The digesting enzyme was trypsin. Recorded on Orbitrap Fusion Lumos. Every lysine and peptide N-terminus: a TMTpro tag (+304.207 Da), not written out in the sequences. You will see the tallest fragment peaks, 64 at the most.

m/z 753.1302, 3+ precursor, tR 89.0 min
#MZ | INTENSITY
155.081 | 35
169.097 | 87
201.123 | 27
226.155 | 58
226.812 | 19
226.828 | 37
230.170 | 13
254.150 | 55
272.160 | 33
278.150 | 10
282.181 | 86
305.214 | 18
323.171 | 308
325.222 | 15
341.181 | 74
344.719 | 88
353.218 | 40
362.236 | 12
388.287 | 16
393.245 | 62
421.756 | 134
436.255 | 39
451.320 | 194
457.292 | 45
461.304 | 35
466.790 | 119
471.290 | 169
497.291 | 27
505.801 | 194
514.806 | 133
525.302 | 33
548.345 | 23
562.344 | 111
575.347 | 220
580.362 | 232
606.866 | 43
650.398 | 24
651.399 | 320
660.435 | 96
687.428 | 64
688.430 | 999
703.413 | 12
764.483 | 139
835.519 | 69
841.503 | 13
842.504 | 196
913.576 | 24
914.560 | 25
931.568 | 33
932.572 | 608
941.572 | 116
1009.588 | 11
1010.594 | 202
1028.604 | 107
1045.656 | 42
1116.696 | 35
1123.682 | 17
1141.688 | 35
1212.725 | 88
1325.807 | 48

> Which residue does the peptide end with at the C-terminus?
K (lysine).

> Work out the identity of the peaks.
451.32 y1, 580.36 y2, 651.40 y3, 764.48 y4, 835.52 y5, 932.57 y6, 466.79 y6(2+), 1045.66 y7, 1116.70 y8, 362.24 b1, 461.30 b2, 575.35 b3, 688.43 b4, 842.50 b6, 941.57 b7, 1028.60 b8, 1141.69 b9, 1212.73 b10, 1325.81 b11, 914.56 y6-18, 650.40 y10-17(2+), 1010.59 b8-18, 1123.68 b9-18, 660.44 a4, 913.58 a7, 155.08 int(PG), 169.10 int(PA), 201.12 int(SI), 254.15 int(PGV), 272.16 int(SIA), 282.18 int(ALP), 341.18 int(PGVS), 353.22 int(ALPA), 525.30 int(PGVSIA), 305.21 tag ion

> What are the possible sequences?
GVNLPGVSIALPALAEK (secure)

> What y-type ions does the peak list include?
y1, y2, y3, y4, y5, y6, y7 and y8.